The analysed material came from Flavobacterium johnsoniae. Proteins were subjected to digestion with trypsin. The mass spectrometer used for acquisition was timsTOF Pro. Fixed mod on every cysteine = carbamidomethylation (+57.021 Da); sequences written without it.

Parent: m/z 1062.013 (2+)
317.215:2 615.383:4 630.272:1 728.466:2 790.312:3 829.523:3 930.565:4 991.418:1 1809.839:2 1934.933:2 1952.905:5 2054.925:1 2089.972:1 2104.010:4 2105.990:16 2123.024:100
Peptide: AVGSNSNCSNAMTTLNAIVAK
Confidence: fairly high
Calculated mass: 2122.0147 Da
Matched intensity: 83%
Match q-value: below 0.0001
Organism: Flavobacterium johnsoniae
Order taken from the database: A1-V2, G3-N7, S9-M12, N16-I18, V19-K21
Peaks accounted for:
317.215  y3
615.383  y6
728.466  y7
829.523  y8
930.565  y9
1952.905  y19
630.272  b7
790.312  b8
1934.933  y19-H2O
2123.024  precursor